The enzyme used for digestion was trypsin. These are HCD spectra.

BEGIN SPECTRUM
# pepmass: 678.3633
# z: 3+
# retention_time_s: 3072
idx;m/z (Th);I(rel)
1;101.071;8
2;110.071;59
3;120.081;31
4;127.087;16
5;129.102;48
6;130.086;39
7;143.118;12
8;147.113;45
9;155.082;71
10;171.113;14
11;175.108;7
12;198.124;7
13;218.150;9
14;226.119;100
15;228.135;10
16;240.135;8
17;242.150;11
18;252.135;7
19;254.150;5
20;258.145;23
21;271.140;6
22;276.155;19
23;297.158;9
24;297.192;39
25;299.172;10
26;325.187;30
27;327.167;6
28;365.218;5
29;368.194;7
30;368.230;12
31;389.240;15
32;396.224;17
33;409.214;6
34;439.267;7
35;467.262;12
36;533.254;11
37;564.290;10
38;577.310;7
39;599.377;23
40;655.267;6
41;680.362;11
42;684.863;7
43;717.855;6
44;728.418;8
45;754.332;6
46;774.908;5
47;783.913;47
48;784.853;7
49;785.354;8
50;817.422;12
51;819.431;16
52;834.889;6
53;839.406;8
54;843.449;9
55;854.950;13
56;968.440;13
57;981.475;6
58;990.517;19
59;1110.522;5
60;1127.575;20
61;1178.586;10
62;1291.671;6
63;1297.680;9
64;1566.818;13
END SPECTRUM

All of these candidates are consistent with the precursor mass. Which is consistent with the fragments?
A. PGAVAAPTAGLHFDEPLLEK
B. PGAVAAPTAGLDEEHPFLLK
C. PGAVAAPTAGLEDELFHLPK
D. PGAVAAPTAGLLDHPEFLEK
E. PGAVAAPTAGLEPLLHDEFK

The answer is PGAVAAPTAGLHFDEPLLEK, option A.

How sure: 0.99
Fragment assignments:
110.071,immonium H
120.081,immonium F
127.087,a2
129.102,y1-H2O
130.086,y1-NH3
143.118,internal-AV-CO
147.113,y1
155.082,b2
171.113,internal-AV
198.124,a3
226.119,b3
228.135,internal-GAV
240.135,internal-AAP
242.150,internal-AVA
258.145,y2-H2O
276.155,y2
297.192,a4
299.172,internal-GAVA
325.187,b4
327.167,internal-PTAG
368.230,a5
389.240,y3
396.224,b5
439.267,a6
467.262,b6
564.290,y9²⁺
577.310,internal-PTAGLH
599.377,y5
684.863,y12²⁺
717.855,b15²⁺
728.418,y6
774.908,y14-H2O²⁺
783.913,y14²⁺
819.431,y15²⁺
843.449,y7
854.950,y16²⁺
990.517,y8
1127.575,y9
1297.680,y11
1566.818,y14